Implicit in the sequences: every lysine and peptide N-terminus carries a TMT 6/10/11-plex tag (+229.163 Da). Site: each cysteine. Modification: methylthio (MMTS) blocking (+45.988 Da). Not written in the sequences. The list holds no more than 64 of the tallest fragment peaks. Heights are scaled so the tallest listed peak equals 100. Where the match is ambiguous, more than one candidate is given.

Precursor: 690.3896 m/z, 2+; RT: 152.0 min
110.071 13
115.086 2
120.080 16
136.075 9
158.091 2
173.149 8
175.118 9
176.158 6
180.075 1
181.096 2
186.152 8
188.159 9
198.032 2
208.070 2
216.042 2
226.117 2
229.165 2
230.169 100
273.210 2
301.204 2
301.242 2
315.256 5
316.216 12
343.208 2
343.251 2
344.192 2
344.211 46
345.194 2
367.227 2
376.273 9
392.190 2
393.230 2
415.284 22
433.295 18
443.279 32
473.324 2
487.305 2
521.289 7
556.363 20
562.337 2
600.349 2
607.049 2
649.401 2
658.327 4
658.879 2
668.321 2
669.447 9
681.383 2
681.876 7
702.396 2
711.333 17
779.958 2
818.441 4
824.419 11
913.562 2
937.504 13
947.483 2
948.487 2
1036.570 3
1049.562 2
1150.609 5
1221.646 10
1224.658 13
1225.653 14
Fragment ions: y1 +K 376.273 | y2 +G 433.295 | y3 +E 562.337 | y4 +C 711.333 | y5 +I 824.419 | y6 +L 937.504 | y7 +V 1036.570 | b1 +N 344.211 | b2 +V 443.279 | b3 +L 556.363 | b4 +I 669.447 | b5 +C 818.441 | b6 +E 947.483 | a1 316.216 | a2 415.284 | precursor-H2O 2+ 681.383 | precursor-NH3 2+ 681.876 | whole tag 230.169
Best hit: NVLICEGK
Confidence: 99%
Modified residues: only the fixed ones | Formula: C54[13C]8H108N12[15N]2O16S2 | Mass error: -5.2 ppm | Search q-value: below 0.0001

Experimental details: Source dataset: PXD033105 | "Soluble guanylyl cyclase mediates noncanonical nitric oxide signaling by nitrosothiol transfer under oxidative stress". The study covers Mus musculus and Rattus norvegicus. Proteolysis was carried out with trypsin. MS/MS acquired on Q Exactive HF.